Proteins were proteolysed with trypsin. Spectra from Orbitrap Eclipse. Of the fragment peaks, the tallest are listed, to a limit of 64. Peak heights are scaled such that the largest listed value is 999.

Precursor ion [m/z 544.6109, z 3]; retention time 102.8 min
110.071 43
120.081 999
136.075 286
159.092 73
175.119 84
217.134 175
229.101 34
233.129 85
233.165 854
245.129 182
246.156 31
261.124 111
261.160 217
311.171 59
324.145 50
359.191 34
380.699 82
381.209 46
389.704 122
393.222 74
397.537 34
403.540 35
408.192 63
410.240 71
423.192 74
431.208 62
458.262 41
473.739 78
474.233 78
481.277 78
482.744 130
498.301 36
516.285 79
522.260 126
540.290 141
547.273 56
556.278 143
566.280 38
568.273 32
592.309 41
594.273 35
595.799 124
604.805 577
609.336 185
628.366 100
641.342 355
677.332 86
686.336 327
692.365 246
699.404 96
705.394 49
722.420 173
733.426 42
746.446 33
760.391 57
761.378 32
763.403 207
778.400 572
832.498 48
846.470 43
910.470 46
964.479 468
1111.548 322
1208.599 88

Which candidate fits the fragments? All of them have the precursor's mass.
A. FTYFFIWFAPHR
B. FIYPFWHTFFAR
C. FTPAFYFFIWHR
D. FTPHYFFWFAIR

Answer: B
Count of matched b and y ions: 2 for A, 15 for B, 2 for C and 2 for D.

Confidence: secure
Fragment annotation: imm. H = 110.07 | imm. F = 120.08 | imm. Y = 136.08 | imm. W = 159.09 | y1 = 175.12 | internal PF-28 = 217.13 | internal YP-28 = 233.13 | a2 = 233.17 | internal PF = 245.13 | y2 = 246.16 | internal YP = 261.12 | b2 = 261.16 | internal WH = 324.15 | y6-18(2+) = 380.70 | y6(2+) = 389.70 | y3 = 393.22 | y9(3+) = 403.54 | internal YPF = 408.19 | internal PFW = 431.21 | y7-18(2+) = 473.74 | y7-17(2+) = 474.23 | y7(2+) = 482.74 | y4 = 540.29 | y8-18(2+) = 547.27 | y8(2+) = 556.28 | internal YPFW = 594.27 | y9-18(2+) = 595.80 | y9(2+) = 604.81 | y5 = 641.34 | y10-18(2+) = 677.33 | y10(2+) = 686.34 | y6-18 = 760.39 | y6-17 = 761.38 | y6 = 778.40 | y7 = 964.48 | y8 = 1111.55 | y9 = 1208.60
Probable second peptide in the scan: NPVVAQLFAGIVM(+15.99)EK (3+, m/z 544.63): b3 = 311.17 | b4 = 410.24 | y3 = 423.19 | b5 = 481.28 | y4 = 522.26 | b6 = 609.34 | y6 = 692.37 | b7 = 722.42 | y7 = 763.40 | y8 = 910.47